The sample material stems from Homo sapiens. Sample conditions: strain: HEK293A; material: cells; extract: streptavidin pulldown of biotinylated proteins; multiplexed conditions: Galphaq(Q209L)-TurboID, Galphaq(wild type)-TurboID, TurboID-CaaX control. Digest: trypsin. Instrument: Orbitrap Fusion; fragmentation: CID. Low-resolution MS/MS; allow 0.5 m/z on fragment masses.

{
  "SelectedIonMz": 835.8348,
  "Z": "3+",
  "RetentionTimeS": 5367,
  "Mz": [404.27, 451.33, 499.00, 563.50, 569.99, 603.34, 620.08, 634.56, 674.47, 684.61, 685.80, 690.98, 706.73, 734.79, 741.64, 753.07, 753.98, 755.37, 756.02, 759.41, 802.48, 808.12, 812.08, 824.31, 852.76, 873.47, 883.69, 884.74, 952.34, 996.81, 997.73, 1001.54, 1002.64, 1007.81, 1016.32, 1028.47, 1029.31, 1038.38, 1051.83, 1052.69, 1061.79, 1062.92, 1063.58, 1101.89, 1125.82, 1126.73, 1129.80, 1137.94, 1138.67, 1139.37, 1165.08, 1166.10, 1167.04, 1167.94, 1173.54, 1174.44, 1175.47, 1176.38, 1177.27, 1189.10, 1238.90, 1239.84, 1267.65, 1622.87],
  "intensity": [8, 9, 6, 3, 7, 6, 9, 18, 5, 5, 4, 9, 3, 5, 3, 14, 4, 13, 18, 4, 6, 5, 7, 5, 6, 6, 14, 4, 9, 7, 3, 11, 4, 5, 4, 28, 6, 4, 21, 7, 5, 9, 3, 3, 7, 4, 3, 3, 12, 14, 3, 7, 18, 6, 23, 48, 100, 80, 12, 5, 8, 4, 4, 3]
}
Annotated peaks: 1028.47 [b13++] | 1051.83 [y13++] | 634.56 [b9++] | 753.07 [y7++] | 883.69 [y2] | 755.37 [b11++] | 1138.67 [b8] | 1001.54 [b7] | 952.34 [y11++] | 451.33 [y1] | 620.08 [y5++] | 690.98 [b10++] | 1238.90 [y5] | 404.27 [b1] | 812.08 [b12++] | 996.81 [y3] | 569.99 [b8++] | 1125.82 [y4] | 499.00 [y3++] | 802.48 [b5] | 852.76 [y9++] | 603.34 [b3] | 873.47 [b6] | 684.61 [y6++] | 674.47 [b4] | 808.12 [y8-H2O++] | 884.74 [y2 isotope] | 1016.32 [y12++] | 1239.84 [y5 isotope] | 1126.73 [y4 isotope] | 1267.65 [b9] | 1002.64 [b7 isotope] | 563.50 [y4++] | 1622.87 [b12] | 997.73 [y3 isotope]
Best match: [TMTpro]-VAQAQAQHELEIK[TMTpro]K[TMTpro]
Probability: 99%
Chemical formula: C93[13C]21H192N24[15N]6O31
Precursor error: -2.8 ppm
Bond coverage: 13 of 13
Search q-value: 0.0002
Protein match: Centrosomal protein of 131 kDa (CEP131, Q9UPN4)
Order not shown by the fragments: none